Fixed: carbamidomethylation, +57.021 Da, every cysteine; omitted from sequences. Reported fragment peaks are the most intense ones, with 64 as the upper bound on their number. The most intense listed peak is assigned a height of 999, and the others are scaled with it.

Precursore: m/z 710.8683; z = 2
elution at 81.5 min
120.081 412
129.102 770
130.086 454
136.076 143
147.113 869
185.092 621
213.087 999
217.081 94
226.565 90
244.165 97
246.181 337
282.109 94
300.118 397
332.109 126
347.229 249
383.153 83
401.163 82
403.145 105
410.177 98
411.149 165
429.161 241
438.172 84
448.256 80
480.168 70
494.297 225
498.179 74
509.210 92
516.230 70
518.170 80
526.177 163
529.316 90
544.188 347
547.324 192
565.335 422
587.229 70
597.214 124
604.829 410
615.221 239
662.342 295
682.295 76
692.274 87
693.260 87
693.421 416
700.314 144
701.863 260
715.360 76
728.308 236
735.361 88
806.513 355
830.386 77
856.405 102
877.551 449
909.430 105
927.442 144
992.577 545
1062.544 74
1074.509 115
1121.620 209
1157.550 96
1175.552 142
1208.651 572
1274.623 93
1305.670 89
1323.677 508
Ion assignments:
y1 +K: 147.113
y2 +V: 246.181
y3 +T: 347.229
y4 +F: 494.297
y5 +A: 565.335
y7 +LK: 806.513
y8 +A: 877.551
y9 +D: 992.577
y10 +E: 1121.620
y11 +S: 1208.651
y11++: 604.829
y12 +D: 1323.677
y12++: 662.342
b2 +PD: 213.087
b3 +S: 300.118
b4 +E: 429.161
b5 +D: 544.188
b6 +A: 615.221
b7 +L: 728.308
b8 +K: 856.405
b9 +A: 927.442
b10 +F: 1074.509
b11 +T: 1175.552
b12 +V: 1274.623
y1-H2O: 129.102
y1-NH3: 130.086
y5-H2O: 547.324
y12-H2O: 1305.670
b3-H2O: 282.109
b4-H2O: 411.149
b5-H2O: 526.177
b6-H2O: 597.214
b9-H2O: 909.430
b11-H2O: 1157.550
a2: 185.092
a4: 401.163
a6: 587.229
a7: 700.314
p-H2O++: 701.863
int SE: 217.081
int DSE: 332.109
int SEDA: 403.145
int KAFT: 448.256
immonium F: 120.081
Proposed peptide: PDSEDALKAFTVK [0.99]
PTMs: none; Calculated monoisotopic mass: 1419.7246 Da; Intensity explained: 86%; From protein: ABC-type transport system, periplasmic component/surface lipoprotein (Ferpe_0004, H9U9H4); Protein positions: 348-360; Measured neutral mass: 1419.722 Da; Order not shown by the fragments: none

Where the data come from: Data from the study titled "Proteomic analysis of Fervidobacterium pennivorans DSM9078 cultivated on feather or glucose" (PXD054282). Organism(s): Fervidobacterium pennivorans DSM 9078. Conditions of this sample: strain: DSM 9078; genome: CP003260. Proteolytic enzyme: trypsin. Measurements were performed with Orbitrap Exploris 480 as the instrument.